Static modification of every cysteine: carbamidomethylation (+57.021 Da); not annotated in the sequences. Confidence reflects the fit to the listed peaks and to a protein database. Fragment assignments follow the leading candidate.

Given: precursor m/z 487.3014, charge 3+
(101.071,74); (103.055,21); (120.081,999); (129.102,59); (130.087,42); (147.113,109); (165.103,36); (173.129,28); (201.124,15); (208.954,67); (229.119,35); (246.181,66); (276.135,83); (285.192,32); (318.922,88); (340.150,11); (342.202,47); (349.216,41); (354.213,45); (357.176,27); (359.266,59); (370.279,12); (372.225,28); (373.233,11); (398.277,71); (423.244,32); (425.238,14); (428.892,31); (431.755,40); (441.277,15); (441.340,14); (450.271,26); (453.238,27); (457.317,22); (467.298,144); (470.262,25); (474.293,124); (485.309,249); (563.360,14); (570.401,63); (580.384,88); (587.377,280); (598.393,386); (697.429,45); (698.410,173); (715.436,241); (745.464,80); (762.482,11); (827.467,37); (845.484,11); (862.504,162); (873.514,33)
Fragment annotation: 120.081 [imm(F)] | 598.393 [b6] | 587.377 [y5] | 485.309 [b5] | 715.436 [y6] | 698.410 [y6-17] | 862.504 [y7] | 467.298 [b5-18] | 474.293 [y4] | 147.113 [y1] | 580.384 [b6-18] | 276.135 [int(FQ)] | 745.464 [b7] | 101.071 [imm(Q)] | 398.277 [b4] | 246.181 [y2] | 570.401 [a6] | 359.266 [y3] | 129.102 [y1-18] | 342.202 [int(LDL)] | 697.429 [y6-18] | 130.087 [y1-17] | 349.216 [y6-18^2] | 431.755 [y7^2] | 229.119 [int(LD)] | 873.514 [b8] | 285.192 [b3] | 423.244 [y7-17^2] | 173.129 [int(LS-28)] | 357.176 [int(QLD)] | 470.262 [int(QLDL)] | 457.317 [a5] | 201.124 [int(LS)] | 370.279 [a4] | 373.233 [b7^2] | 845.484 [y7-17]
Leading candidate: KGVLSIFQLDLVK
ID confidence: 0.99
Elemental formula: C69H118N16O18 | Theoretical neutral mass: 1458.8810 Da | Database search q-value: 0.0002 | Residues the ladder does not order: K1-V3

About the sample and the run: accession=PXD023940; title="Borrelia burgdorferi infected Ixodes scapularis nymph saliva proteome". Digest: trypsin. Data were collected on Q Exactive.